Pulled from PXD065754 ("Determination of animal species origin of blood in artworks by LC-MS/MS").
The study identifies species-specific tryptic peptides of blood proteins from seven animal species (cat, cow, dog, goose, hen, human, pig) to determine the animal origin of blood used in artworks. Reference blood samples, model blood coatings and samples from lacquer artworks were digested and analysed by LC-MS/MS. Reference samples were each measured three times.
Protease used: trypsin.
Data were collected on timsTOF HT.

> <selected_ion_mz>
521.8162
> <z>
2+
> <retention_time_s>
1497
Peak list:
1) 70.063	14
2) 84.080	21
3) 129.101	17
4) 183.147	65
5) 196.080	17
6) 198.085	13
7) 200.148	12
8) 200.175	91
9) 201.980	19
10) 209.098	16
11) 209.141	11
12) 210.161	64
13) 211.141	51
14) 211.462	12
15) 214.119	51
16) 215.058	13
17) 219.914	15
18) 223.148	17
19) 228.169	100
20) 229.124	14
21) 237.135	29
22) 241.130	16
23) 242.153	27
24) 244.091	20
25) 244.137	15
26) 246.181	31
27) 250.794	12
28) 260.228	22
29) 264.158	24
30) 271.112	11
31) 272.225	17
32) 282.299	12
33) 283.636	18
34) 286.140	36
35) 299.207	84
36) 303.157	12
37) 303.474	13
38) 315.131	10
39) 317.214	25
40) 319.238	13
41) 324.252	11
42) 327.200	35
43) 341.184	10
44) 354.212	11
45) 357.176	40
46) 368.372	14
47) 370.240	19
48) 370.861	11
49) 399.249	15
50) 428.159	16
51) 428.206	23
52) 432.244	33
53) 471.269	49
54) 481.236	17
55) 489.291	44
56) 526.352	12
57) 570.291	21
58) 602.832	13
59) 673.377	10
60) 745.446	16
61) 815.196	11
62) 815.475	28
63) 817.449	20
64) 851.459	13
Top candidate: KVAAALGN[Deamidated]AVK
Estimated probability: 75%
Neutral mass: 1041.618 Da
Identified fragments:
| m/z | ion |
|---|---|
| 84.08 | K-17 immonium |
| 129.10 | y1-18 |
| 200.18 | a2 |
| 210.16 | b2-18 |
| 211.14 | b2-17 |
| 214.12 | int(AAA) |
| 228.17 | b2 |
| 244.09 | int(GN[Deamidated]A) |
| 246.18 | y2 |
| 286.14 | int(LGN[Deamidated]) |
| 299.21 | b3 |
| 317.21 | y3 |
| 327.20 | int(AAAL) |
| 357.18 | int(ALGN[Deamidated]) |
| 370.24 | b4 |
| 432.24 | y4 |
| 673.38 | y7 |
| 815.48 | y9 |